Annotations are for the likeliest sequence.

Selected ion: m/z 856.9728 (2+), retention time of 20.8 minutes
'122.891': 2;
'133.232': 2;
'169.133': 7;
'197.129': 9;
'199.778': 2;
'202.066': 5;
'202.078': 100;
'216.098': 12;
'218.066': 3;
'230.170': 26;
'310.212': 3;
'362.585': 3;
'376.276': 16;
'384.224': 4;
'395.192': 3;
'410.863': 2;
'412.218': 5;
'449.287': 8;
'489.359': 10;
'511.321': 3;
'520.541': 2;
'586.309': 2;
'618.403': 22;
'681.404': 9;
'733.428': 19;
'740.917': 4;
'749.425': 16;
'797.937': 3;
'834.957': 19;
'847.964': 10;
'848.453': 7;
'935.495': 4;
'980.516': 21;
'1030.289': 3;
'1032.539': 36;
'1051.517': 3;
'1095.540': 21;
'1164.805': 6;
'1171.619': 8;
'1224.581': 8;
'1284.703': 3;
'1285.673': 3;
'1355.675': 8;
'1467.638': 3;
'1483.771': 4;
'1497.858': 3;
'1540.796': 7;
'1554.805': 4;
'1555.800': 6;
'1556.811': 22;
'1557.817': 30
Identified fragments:
| m/z | ion |
|---|---|
| 169.13 | internal-PV-CO |
| 197.13 | internal-PV |
| 216.10 | b2 |
| 230.17 | intact tag |
| 310.21 | internal-PVI |
| 376.28 | y1 |
| 384.22 | a4 |
| 395.19 | b4-NH3 |
| 412.22 | b4 |
| 489.36 | y2 |
| 586.31 | y8-NH3 2+ |
| 618.40 | y3 |
| 681.40 | b6 |
| 733.43 | y4 |
| 740.92 | y11-NH3 2+ |
| 749.43 | y11 2+ |
| 797.94 | y12-NH3 2+ |
| 847.96 | prec-H2O 2+ |
| 848.45 | y5 |
| 935.50 | y6 |
| 980.52 | b9 |
| 1032.54 | y7 |
| 1095.54 | b10 |
| 1171.62 | y8-NH3 |
| 1224.58 | b11 |
| 1284.70 | y9-NH3 |
| 1497.86 | y11 |
Likeliest peptide: TNPVIRPSDDELK[+229.1629]
Match confidence: 0.99
Mods: a TMT 6/10/11-plex tag on K13 | Chemical formula: C71[13C]4H126N19[15N]O25 | Precursor error: +0.2 ppm | Intensity explained: 54% | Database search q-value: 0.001 | Measured neutral mass: 1711.931 Da

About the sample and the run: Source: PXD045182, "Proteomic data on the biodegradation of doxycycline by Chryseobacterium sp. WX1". Sample: Chryseobacterium sp. P567. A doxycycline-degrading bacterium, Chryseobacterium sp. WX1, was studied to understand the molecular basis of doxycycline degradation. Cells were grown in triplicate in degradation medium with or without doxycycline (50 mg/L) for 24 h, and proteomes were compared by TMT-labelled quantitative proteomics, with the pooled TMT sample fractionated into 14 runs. The protease used was trypsin. The instrument in this experiment was Orbitrap Exploris 480; ions were fragmented by HCD.